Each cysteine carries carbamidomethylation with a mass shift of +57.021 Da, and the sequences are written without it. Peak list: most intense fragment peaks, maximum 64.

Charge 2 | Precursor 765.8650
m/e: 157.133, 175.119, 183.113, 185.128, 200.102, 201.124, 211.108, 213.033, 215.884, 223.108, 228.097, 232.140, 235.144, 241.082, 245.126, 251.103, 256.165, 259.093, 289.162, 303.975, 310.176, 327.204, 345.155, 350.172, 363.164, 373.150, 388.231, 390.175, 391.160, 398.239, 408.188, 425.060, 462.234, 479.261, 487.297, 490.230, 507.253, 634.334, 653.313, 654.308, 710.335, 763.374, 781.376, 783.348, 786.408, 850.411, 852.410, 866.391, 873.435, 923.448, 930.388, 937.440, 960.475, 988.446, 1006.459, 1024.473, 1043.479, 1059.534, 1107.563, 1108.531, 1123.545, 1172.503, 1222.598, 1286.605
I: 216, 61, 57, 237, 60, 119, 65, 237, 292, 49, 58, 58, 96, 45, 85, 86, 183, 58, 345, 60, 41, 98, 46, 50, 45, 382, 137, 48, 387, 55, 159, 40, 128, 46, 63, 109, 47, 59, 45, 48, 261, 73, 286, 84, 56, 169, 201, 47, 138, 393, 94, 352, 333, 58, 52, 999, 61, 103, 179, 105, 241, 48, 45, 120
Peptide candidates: {"R(cit)SYVSSSEM(ox)VVGGR": "90%"}
Elemental formula: C62H103N19O24S
Monoisotopic mass: 1529.7144 Da
Precursor error: +0.7 ppm
Explained intensity: 49%
Cleavages seen: 12 of 13
What each peak is: 175.119: y1, 223.108: SY-CO internal, 228.097: b2-NH3, 232.140: y2, 245.126: b2, 251.103: SY internal, 256.165: VVG internal, 289.162: y3, 350.172: SYV internal, 388.231: y4, 390.175: b3-H2O, 391.160: b3-NH3, 408.188: b3, 479.261: a4, 487.297: y5, 490.230: b4-NH3, 507.253: b4, 634.334: y6, 763.374: y7, 786.408: y8-CH4SO, 850.411: y8, 937.440: y9, 960.475: y10-CH4SO, 1006.459: y10-H2O, 1024.473: y10, 1123.545: y11, 1286.605: y12

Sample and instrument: Sample origin: Bos taurus. The study asks how a high versus moderate plane of nutrition from 2 to 12 weeks of age affects the proteome of the hypothalamic arcuate nucleus in dairy bull calves, in the context of earlier reproductive development. Arcuate nucleus tissue was collected at 12 weeks of age from calves in both diet groups and analysed by label-free proteomics, alongside miRNA and mRNA sequencing. Sample conditions: material: hypothalamic arcuate nucleus. For digestion, trypsin was used. Acquisition: HCD on Q Exactive HF.